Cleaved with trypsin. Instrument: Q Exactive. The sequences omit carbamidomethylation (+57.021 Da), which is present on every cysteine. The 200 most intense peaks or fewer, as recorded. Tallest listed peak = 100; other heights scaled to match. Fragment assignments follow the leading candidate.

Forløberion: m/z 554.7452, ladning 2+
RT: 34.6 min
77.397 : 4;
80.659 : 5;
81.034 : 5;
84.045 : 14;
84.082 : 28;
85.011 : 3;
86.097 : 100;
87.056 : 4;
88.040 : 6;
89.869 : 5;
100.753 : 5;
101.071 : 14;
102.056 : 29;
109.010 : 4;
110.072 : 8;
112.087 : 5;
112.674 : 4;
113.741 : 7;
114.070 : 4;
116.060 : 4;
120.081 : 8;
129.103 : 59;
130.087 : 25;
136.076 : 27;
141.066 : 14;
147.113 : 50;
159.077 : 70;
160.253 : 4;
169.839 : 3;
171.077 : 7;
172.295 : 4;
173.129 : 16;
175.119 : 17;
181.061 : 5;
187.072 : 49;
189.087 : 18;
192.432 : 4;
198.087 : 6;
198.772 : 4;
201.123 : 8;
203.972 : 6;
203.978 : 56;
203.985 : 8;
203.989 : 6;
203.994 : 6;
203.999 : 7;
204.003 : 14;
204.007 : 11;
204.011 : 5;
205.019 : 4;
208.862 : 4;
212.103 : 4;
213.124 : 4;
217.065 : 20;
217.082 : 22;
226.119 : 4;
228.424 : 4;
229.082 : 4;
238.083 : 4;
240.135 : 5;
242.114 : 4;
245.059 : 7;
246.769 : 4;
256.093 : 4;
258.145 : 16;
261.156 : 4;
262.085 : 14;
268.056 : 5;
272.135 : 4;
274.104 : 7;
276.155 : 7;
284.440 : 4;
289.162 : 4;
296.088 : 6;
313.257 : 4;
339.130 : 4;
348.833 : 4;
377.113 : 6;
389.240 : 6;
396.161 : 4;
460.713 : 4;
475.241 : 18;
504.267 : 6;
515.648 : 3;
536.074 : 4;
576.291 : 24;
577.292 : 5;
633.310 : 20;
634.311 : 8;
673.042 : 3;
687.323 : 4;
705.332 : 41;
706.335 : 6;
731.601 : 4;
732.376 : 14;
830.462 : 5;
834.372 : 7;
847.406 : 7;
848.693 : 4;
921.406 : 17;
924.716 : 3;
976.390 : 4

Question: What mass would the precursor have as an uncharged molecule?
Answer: 1107.476 Da [(m/z − 1.00728) × 2].

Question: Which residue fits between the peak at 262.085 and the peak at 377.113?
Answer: Spacing 115.028 -> aspartate (D), residue mass 115.027.

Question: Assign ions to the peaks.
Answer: 84.045 Imm-E-H2O, 84.082 Imm-K-NH3, 86.097 Imm-L/I, 87.056 Imm-N, 88.040 Imm-D, 102.056 Imm-E, 129.103 y1-H2O, 130.087 y1-NH3, 147.113 y1, 198.087 b2-CH4SO, 245.059 b2-NH3, 258.145 y2-H2O, 262.085 b2, 276.155 y2, 377.113 b3, 389.240 y3, 504.267 y4, 633.310 y5, 634.311 y5 isotope, 732.376 y6, 847.406 y7

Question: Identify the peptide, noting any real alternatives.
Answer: M(ox)NDVEDIEK (near certain, 99%)